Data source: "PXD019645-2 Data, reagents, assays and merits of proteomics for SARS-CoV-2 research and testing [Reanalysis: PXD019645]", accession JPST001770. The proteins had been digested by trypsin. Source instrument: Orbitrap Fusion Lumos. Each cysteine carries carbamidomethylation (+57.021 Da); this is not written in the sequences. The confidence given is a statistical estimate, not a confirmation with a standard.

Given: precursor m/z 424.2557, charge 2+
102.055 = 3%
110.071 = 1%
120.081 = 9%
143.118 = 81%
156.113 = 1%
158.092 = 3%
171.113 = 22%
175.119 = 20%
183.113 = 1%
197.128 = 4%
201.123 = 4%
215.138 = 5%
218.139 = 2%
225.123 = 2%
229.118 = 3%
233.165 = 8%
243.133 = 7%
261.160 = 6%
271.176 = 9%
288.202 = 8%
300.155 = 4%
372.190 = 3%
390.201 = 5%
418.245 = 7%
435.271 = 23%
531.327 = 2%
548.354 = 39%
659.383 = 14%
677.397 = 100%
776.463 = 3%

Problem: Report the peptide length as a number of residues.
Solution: A total of 7 residues.

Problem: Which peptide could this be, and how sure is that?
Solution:
- AVELFIR 99%

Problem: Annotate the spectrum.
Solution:
677.397	y5
143.118	a2
548.354	y4
435.271	y3
171.113	b2
175.119	y1
659.383	y5-H2O
120.081	Imm-F
271.176	y2-NH3
288.202	y2
233.165	int(LF-CO)
418.245	y3-NH3
243.133	int(EL)
261.160	int(LF)
390.201	int(ELF)
215.138	int(EL-CO)
300.155	b3
201.123	int(VE-CO)
776.463	y6
372.190	int(ELF-H2O)
229.118	int(VE)
158.092	y1-NH3
102.055	Imm-E
531.327	y4-NH3
225.123	int(EL-H2O)

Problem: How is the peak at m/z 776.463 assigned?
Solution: m/z 776.463 is identified as y6, representing the last 6 residues (VELFIR), charge 1+.

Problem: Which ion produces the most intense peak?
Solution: The peak at m/z 677.397 is y5: the last 5 residues (ELFIR), charge 1+.

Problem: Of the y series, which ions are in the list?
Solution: y1, y2, y3, y4, y5 and y6.